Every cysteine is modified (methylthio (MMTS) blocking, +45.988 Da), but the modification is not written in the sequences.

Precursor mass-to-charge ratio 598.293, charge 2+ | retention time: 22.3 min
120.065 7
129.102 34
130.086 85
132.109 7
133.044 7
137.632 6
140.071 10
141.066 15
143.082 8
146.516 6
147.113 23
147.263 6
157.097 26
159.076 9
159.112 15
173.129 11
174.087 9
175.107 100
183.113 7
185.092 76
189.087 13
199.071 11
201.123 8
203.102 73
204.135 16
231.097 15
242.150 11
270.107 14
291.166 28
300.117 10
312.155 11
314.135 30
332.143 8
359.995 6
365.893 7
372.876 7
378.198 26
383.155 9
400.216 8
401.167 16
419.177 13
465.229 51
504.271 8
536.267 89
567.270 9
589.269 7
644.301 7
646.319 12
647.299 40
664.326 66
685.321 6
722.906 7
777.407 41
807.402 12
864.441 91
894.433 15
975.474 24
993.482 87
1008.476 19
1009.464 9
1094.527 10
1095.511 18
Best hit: TTESLQASSSGK
Confidence: secure
Competing matches: none in contention
Share of listed intensity explained: 78% | Cleavages seen: 11 of 11 | Protein: WIBG Mago-binding domain-containing protein (AXG93_1864s1260, A0A176WPH3) | Protein positions: 167-178 | Neutral mass: 1194.571 Da
Labelled peaks: 147.113 = y1 +K, 204.135 = y2 +G, 291.166 = y3 +S, 378.198 = y4 +S, 465.229 = y5 +S, 536.267 = y6 +A, 664.326 = y7 +Q, 777.407 = y8 +L, 864.441 = y9 +S, 993.482 = y10 +E, 1094.527 = y11 +T, 203.102 = b2 +TT, 332.143 = b3 +E, 419.177 = b4 +S, 129.102 = y1-H2O, 130.086 = y1-NH3, 646.319 = y7-H2O, 647.299 = y7-NH3, 975.474 = y10-H2O, 185.092 = b2-H2O, 314.135 = b3-H2O, 401.167 = b4-H2O, 175.107 = a2, 141.066 = internal AS-H2O, 159.076 = internal AS, 173.129 = internal SL-CO, 183.113 = internal SL-H2O, 201.123 = internal SL, 231.097 = internal TE, 242.150 = internal LQ, 400.216 = internal SLQA

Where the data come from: Sample from Marchantia polymorpha. The digest was prepared with trypsin. Recorded with HCD fragmentation (instrument: Orbitrap Exploris 480).